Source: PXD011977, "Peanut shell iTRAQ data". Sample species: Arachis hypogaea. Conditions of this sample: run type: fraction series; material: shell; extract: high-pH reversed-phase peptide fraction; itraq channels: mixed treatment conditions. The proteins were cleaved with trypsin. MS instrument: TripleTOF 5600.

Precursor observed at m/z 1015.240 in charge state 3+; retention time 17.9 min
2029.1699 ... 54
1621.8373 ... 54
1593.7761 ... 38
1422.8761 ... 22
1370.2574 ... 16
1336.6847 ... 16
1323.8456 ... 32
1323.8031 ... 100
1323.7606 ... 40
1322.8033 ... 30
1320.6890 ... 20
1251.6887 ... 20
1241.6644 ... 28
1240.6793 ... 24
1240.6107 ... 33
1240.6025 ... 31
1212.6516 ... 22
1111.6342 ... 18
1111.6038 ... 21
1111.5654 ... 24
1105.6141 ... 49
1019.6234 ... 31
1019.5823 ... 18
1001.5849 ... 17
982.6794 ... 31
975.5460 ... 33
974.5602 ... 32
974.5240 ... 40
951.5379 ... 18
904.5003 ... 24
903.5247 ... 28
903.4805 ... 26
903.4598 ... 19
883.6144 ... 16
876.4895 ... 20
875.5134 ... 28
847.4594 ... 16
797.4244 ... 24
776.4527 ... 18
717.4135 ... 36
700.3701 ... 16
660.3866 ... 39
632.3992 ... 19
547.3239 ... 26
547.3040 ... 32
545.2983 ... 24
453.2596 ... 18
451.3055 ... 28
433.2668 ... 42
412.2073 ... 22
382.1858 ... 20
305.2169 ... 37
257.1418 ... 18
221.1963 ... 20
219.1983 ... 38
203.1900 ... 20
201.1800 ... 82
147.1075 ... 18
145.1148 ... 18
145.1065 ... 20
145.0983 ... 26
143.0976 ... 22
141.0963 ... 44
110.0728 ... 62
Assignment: (itraq8)-QNLGWAHEPFHVPEDVK(itraq8)K(itraq8), 0.99
Modified residues: an iTRAQ 8-plex tag on the N-terminus, an iTRAQ 8-plex tag on K17 and an iTRAQ 8-plex tag on K18
Monoisotopic mass: 3042.6808 Da
Intensity explained: 32%
Bond coverage: 10 of 17
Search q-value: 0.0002
Observed mass: 3042.698 Da
Order not fixed by the main ion series: W5-A6, E8-H11, P13-D15
Peak labels:
2029.1699 ... 54 <none>
1621.8373 ... 54 <b11>
1593.7761 ... 38 <none>
1422.8761 ... 22 <y7>
1370.2574 ... 16 <none>
1336.6847 ... 16 <none>
1323.8456 ... 32 <none>
1323.8031 ... 100 <y6>
1323.7606 ... 40 <none>
1322.8033 ... 30 <none>
1320.6890 ... 20 <b9-NH3>
1251.6887 ... 20 <none>
1241.6644 ... 28 <none>
1240.6793 ... 24 <y16-NH3++>
1240.6107 ... 33 <none>
1240.6025 ... 31 <none>
1212.6516 ... 22 <none>
1111.6342 ... 18 <none>
1111.6038 ... 21 <b7>
1111.5654 ... 24 <none>
1105.6141 ... 49 <none>
1019.6234 ... 31 <none>
1019.5823 ... 18 <none>
1001.5849 ... 17 <none>
982.6794 ... 31 <y3>
975.5460 ... 33 <none>
974.5602 ... 32 <none>
974.5240 ... 40 <b6>
951.5379 ... 18 <none>
904.5003 ... 24 <none>
903.5247 ... 28 <none>
903.4805 ... 26 <none>
903.4598 ... 19 <none>
883.6144 ... 16 <y2>
876.4895 ... 20 <none>
875.5134 ... 28 <none>
847.4594 ... 16 <none>
797.4244 ... 24 <none>
776.4527 ... 18 <none>
717.4135 ... 36 <b4>
700.3701 ... 16 <none>
660.3866 ... 39 <b3>
632.3992 ... 19 <a3>
547.3239 ... 26 <b2>
547.3040 ... 32 <b7-H2O++>
545.2983 ... 24 <none>
453.2596 ... 18 <none>
451.3055 ... 28 <none>
433.2668 ... 42 <b1>
412.2073 ... 22 <none>
382.1858 ... 20 <PFH internal>
305.2169 ... 37 <none>
257.1418 ... 18 <none>
221.1963 ... 20 <none>
219.1983 ... 38 <none>
203.1900 ... 20 <none>
201.1800 ... 82 <none>
147.1075 ... 18 <none>
145.1148 ... 18 <none>
145.1065 ... 20 <none>
145.0983 ... 26 <none>
143.0976 ... 22 <none>
141.0963 ... 44 <none>
110.0728 ... 62 <immonium H>